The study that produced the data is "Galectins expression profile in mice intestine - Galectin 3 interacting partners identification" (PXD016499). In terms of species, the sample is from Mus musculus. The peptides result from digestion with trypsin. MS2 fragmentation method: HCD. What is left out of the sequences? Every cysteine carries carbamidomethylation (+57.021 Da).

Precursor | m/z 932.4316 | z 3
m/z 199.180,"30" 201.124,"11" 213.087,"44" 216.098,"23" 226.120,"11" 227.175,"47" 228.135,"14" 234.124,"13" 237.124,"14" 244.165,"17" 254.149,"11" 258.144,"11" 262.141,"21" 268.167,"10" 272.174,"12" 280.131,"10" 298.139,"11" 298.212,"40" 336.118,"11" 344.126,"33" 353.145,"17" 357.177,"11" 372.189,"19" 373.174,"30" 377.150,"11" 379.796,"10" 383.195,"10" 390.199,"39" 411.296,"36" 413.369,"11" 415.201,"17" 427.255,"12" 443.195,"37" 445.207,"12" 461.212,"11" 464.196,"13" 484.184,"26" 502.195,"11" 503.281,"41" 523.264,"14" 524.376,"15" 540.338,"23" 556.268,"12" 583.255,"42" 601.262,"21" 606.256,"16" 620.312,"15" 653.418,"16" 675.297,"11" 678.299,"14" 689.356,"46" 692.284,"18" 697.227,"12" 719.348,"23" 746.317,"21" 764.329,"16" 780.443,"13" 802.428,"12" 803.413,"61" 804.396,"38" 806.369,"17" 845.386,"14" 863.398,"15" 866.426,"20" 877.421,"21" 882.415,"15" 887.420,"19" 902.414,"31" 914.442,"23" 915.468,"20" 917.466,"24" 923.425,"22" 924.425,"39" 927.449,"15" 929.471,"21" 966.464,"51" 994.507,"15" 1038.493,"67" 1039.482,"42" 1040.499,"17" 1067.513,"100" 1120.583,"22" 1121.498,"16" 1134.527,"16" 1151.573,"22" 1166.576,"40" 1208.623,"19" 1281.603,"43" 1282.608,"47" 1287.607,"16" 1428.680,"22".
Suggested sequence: SAPDMVYLGSMTNFDVTYNWIQDK
Match confidence: high
Calculated monoisotopic mass: 2794.2619 Da
Precursor error: +4.0 ppm
Matched intensity: 41%
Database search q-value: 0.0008
Taxon: Mus musculus
Observed mass: 2794.273 Da
Order not fixed by the main ion series: S1-M5, G9-N13, D23-K24
Peak identities: 228.14 a3, 258.14 int LGS, 262.14 y2, 344.13 int PDM, 353.15 b4-H2O, 357.18 int IQD, 372.19 y3-H2O, 373.17 y3-NH3, 377.15 int GSMT, 390.20 y3, 443.20 int PDMV, 484.18 b5-H2O, 502.20 b5, 503.28 y4, 583.26 b6-H2O, 601.26 b6, 606.26 int PDMVY, 689.36 y5, 746.32 b7-H2O, 764.33 b7, 803.41 y6, 877.42 b8, 966.46 y7, 1067.51 y8, 1166.58 y9, 1281.60 y10, 1282.61 y10 M+1, 1428.68 y11